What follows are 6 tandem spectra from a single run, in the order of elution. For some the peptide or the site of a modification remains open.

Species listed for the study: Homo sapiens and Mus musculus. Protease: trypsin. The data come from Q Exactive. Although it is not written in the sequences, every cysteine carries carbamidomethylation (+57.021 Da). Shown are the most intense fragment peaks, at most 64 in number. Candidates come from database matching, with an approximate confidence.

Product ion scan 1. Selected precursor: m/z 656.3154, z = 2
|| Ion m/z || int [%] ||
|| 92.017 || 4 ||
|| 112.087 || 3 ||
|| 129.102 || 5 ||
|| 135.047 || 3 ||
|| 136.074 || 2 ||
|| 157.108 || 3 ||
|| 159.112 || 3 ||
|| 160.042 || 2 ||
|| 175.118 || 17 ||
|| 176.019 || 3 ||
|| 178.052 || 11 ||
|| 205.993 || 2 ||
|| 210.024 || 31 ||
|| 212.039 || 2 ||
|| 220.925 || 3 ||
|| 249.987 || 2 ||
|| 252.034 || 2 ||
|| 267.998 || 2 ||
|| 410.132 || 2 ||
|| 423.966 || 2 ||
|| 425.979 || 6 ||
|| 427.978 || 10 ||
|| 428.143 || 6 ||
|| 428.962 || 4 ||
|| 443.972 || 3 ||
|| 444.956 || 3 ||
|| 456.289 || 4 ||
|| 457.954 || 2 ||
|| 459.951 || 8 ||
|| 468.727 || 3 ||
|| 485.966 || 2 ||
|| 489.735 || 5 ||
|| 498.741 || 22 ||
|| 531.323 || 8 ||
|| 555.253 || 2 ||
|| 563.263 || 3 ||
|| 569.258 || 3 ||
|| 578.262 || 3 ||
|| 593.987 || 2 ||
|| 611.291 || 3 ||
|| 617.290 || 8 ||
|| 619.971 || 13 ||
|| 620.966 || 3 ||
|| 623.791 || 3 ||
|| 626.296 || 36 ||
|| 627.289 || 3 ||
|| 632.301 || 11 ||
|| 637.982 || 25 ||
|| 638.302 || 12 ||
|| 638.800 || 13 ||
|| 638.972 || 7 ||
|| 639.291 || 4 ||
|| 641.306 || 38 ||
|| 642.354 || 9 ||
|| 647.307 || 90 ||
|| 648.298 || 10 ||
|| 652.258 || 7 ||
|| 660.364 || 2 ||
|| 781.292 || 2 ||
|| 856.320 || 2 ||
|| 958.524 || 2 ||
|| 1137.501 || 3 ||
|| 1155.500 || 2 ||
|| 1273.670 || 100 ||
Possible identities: none found

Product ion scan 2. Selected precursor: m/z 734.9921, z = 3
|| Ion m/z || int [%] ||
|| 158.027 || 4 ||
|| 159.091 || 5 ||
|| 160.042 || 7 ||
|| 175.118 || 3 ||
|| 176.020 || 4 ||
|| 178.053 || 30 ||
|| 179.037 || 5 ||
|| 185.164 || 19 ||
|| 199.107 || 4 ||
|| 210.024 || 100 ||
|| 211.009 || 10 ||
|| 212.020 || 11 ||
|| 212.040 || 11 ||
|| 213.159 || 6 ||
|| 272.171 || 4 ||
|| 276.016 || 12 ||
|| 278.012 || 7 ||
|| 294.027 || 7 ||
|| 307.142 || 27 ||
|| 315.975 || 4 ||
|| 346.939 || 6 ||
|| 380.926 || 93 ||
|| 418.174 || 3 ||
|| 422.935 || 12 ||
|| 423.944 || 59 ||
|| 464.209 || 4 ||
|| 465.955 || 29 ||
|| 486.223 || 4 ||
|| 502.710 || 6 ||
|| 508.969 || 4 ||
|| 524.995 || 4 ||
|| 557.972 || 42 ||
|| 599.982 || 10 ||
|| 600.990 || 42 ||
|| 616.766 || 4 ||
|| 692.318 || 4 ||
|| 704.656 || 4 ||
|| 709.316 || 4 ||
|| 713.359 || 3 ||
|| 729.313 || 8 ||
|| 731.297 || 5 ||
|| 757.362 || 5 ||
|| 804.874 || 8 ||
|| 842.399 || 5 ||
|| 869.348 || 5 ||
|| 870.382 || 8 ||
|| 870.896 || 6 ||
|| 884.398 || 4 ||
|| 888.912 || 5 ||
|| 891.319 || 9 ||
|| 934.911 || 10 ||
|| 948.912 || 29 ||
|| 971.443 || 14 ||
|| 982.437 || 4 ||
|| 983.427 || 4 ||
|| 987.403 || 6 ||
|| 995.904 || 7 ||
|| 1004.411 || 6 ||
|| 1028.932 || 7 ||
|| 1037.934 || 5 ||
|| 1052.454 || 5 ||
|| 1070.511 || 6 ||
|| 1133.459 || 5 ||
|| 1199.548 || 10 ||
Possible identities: no confident match

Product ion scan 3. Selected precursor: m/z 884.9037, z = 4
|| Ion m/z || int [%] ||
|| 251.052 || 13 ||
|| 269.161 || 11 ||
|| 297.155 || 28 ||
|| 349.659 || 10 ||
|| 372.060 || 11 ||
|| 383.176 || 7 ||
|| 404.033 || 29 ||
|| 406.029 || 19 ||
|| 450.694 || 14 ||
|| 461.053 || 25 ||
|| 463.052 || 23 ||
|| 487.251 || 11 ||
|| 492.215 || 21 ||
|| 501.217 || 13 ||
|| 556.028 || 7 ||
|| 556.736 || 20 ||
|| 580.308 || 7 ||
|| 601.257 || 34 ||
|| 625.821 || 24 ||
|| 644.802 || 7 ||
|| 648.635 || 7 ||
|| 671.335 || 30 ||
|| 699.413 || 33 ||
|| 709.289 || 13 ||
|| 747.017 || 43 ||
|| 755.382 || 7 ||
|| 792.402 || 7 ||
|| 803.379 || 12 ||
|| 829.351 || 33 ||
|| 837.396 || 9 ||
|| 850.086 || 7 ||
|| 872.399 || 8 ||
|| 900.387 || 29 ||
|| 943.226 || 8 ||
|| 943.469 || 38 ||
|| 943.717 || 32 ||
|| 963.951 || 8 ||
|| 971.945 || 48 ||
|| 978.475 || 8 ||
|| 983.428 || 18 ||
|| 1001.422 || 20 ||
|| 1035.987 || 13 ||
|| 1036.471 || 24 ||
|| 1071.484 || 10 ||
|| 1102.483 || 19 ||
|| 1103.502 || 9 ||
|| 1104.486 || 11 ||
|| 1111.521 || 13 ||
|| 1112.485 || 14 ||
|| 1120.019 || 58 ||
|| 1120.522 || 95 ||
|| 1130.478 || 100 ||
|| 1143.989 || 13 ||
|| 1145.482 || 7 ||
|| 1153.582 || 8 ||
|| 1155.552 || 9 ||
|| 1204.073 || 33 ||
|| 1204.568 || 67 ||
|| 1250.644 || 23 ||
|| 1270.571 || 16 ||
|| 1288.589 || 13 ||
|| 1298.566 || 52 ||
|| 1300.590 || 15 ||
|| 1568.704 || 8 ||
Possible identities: unknown

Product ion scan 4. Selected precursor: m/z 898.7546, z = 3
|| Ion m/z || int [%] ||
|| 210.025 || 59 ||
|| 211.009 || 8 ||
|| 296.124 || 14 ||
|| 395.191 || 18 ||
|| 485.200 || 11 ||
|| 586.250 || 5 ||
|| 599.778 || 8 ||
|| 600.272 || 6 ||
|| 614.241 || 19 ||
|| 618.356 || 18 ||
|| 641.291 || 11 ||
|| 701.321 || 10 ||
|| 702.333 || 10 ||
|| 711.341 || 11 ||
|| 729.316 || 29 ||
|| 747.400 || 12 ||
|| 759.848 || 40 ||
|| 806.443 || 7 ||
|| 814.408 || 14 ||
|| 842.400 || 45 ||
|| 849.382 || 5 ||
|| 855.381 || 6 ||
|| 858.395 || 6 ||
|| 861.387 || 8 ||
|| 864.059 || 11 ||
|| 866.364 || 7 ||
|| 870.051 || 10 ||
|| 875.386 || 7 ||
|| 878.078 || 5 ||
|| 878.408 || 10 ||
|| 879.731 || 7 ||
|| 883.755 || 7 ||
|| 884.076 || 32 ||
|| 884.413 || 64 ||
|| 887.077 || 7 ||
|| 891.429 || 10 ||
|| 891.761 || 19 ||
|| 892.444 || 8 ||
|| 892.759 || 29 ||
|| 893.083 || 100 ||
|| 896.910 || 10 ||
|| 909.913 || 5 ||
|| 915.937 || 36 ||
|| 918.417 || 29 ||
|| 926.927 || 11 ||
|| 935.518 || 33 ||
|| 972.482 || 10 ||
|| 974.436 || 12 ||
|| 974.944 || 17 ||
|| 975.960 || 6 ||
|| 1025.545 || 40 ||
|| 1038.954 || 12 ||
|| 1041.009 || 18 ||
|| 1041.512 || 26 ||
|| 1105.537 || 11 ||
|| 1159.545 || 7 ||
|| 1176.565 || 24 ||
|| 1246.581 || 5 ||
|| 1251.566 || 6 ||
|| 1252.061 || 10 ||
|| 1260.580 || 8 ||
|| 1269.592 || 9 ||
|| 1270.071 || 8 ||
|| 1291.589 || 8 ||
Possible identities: {"LGYEEHIPGQTRDWNEELQTTR plus a sodium ion in place of a proton (+21.982 Da), site not determined": "high, 90%"}
Interpreted peaks: precursor-NH3+++ = 893.083; b(13)++ = 759.848; y(15)++ = 915.937; precursor-H2O+++ = 892.759; y(17)++ iso1 = 1041.512; y(9) = 1176.565; b(5) = 614.241; y(5) = 618.356; y(17)++ = 1041.009; b(16)++ iso1 = 974.944; y(6) = 747.400; b(16)++ = 974.436; b(17)++ = 1038.954; b(4) = 485.200; y(18)++ = 1105.537; b(12)++ = 702.333; y(16)++ = 972.482; b(21)-NH3++ = 1252.061; b(21)++ = 1260.580; y(10) = 1291.589; b(21)-H2O++ = 1251.566; b(15)++ = 909.913; a(5) = 586.250

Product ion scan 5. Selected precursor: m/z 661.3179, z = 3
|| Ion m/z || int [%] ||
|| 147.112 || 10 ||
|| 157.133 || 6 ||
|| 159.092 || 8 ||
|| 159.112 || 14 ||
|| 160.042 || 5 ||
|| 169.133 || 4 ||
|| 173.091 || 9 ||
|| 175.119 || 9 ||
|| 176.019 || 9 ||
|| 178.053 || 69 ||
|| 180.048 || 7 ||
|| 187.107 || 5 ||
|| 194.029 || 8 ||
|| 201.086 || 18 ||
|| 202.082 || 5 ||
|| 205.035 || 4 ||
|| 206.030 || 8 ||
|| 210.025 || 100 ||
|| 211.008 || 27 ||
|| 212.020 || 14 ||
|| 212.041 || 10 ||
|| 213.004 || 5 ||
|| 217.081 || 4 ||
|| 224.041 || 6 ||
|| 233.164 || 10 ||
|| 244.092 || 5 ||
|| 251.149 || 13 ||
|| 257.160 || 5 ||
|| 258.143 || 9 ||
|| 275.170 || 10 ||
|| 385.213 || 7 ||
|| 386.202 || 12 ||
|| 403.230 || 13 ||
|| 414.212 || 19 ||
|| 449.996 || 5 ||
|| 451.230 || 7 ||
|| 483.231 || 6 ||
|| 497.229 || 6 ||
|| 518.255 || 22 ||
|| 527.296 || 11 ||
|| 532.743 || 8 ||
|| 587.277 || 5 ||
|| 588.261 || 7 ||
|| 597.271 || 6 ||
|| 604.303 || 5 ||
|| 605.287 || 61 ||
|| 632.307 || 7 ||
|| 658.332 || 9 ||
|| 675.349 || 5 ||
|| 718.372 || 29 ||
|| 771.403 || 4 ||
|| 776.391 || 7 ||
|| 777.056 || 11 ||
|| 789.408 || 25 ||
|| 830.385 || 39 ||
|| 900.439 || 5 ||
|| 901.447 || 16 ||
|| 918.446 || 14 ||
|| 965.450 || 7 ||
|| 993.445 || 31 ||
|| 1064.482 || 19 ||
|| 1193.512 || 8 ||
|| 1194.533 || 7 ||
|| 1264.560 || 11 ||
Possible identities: {"LHYIMGDYAEALSN(deam)QQK": "very high, 98%"}
Molecular formula: C87H132N22O29S; Monoisotopic mass: 1980.9251 Da; Stretches of unproven order: L1-H2, G6-D7
Interpreted peaks: y(5) = 605.287; b(7) = 830.385; b(8) = 993.445; y(6) = 718.372; y(7) = 789.408; y(4) = 518.255; b(9) = 1064.482; b(3) = 414.212; int AE = 201.086; y(8) = 918.446; b(2) = 251.149; y(3) = 403.230; y(3)-NH3 = 386.202; b(11) = 1264.560; b(4) = 527.296; y(2) = 275.170; y(1) = 147.112; b(5) = 658.332; int AE-CO = 173.091; y(2)-NH3 = 258.143; b(9)++ = 532.743; b(10) = 1193.512; y(5)-NH3 = 588.261; a(8) = 965.450; b(8)++ = 497.229; b(10)++ = 597.271; y(8)-H2O = 900.439; y(5)-H2O = 587.277; y(2)-H2O = 257.160; int N(deam)Q = 244.092; y(7)-H2O = 771.403

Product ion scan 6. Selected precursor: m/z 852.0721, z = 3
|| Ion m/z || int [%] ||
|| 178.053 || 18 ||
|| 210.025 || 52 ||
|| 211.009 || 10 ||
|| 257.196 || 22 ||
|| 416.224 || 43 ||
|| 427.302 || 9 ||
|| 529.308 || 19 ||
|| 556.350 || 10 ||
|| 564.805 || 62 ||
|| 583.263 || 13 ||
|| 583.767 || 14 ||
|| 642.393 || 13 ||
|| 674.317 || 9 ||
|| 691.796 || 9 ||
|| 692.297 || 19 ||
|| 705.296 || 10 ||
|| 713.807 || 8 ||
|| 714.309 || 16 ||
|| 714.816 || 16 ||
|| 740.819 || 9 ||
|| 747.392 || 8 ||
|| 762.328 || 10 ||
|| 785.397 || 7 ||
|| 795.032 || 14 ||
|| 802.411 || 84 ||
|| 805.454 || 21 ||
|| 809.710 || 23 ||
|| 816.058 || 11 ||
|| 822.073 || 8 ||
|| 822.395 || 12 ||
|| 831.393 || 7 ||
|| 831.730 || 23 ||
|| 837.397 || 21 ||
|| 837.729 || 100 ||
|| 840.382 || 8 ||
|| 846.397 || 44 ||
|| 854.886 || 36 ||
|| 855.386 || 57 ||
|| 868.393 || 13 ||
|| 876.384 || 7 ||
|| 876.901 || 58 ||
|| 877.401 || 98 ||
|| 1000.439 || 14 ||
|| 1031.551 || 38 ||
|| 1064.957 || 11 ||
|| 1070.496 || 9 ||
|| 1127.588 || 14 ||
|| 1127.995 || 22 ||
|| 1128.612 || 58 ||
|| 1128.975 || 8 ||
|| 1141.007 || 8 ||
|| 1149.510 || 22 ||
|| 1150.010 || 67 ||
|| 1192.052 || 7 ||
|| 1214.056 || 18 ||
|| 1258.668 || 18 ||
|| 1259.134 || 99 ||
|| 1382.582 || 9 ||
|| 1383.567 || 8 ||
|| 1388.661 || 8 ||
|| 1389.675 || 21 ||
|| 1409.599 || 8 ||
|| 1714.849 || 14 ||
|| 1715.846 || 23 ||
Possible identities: {"KKGLEMDPIDCTPPEYILPGSR plus a calcium ion in place of two protons (+37.947 Da), site not determined": "high, 90%"}
Interpreted peaks: y(15)++ iso1 = 877.401; b(7) = 802.411; y(10)++ = 564.805; y(10) = 1128.612; y(15)++ = 876.901; precursor-NH3+++ = 846.397; y(4) = 416.224; y(9) = 1031.551; b(2) = 257.196; y(20)++ = 1149.510; y(12) = 1389.675; y(7) = 805.454; y(5) = 529.308; b(10)++ iso1 = 583.767; b(10)++ = 583.263; y(15)-NH3++ = 868.393; y(6) = 642.393; b(12)-NH3++ = 705.296; b(5) = 556.350; b(13)++ = 762.328; b(4) = 427.302; b(12)++ = 713.807